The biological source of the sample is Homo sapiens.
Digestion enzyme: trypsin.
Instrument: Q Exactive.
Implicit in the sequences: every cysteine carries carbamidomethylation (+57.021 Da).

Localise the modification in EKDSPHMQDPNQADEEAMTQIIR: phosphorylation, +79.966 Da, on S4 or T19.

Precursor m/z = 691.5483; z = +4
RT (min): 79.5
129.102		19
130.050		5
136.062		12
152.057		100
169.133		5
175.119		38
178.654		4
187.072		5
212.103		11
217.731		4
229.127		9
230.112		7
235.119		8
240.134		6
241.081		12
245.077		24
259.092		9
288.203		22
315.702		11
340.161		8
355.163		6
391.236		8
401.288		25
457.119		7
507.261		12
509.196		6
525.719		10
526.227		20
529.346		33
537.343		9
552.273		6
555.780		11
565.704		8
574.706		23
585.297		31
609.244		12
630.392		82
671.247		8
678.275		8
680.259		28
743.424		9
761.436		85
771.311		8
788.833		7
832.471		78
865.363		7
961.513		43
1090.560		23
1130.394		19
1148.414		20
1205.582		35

EKDS[+79.9663]PHMQDPNQADEEAMTQIIR, modified at S4. The ions y5 at 630.392, y6 at 761.436 and y7 at 832.471 fit S4 and not T19.

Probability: 99%
What each peak is:
175.119 y1
288.203 y2
401.288 y3
529.346 y4
630.392 y5
315.702 y5 2+
761.436 y6
832.471 y7
961.513 y8
1090.560 y9
1205.582 y10
1148.414 b9
574.706 b9 2+
680.259 b11 2+
743.424 y6-H2O
240.134 b2-H2O
355.163 b3-H2O
1130.394 b9-H2O
525.719 b9-H3PO4 2+
565.704 b9-H2O 2+
671.247 b11-H2O 2+
187.072 int. AD
212.103 int. PN
230.112 int. TQ
235.119 int. PH
241.081 int. EE-H2O
245.077 int. DE
259.092 int. EE
340.161 int. PNQ
526.227 int. PNQAD
609.244 int. PHMQD